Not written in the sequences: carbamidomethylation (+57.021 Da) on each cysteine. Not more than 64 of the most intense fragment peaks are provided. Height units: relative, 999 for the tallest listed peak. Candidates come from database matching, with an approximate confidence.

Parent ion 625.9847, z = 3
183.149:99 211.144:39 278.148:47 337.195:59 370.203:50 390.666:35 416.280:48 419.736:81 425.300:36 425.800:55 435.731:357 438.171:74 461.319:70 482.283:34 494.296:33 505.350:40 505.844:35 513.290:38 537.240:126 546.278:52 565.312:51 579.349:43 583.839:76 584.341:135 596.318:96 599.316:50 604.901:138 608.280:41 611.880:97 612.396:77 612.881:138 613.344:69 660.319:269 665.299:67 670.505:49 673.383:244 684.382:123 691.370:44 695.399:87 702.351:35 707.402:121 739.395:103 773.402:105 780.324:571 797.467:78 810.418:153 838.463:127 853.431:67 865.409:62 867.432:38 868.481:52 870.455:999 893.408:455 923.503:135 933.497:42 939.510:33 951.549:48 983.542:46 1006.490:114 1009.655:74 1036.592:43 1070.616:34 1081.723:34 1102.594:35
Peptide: [+43.0058]-EQHVQDIIPINSHFR
Confidence in the match: 99%
Error: -3.4 ppm
Intensity explained: 51%
Bonds covered: 9 of 14
Source protein: Inositol polyphosphate 5-phosphatase OCRL (OCRL, Q01968)
Location: 49-63
Taxon: Homo sapiens
Observed mass: 1874.932 Da
Residues whose order the peaks leave open: E1-H3, S12-R15
Peaks accounted for: 183.149 [internal IP-CO], 211.144 [internal IP], 390.666 [b6++], 435.731 [y7++], 438.171 [b3+], 537.240 [b4+], 546.278 [y4+], 660.319 [y5+], 665.299 [b5+], 773.402 [y6+], 780.324 [b6+], 853.431 [y7-NH3+], 865.409 [a7+], 870.455 [y7+], 893.408 [b7+], 983.542 [y8+], 1006.490 [b8+]

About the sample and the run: Source organism: Homo sapiens. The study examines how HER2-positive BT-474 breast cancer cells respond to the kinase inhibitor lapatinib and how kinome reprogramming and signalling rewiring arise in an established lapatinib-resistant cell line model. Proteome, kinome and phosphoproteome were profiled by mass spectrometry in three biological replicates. Sample details: strain: BT-474; material: cultured breast cancer cells; extract: full proteome, hydrophilic strong anion exchange fractionation; fraction: 9. The proteins were cleaved with trypsin. Fragment ions were generated by HCD.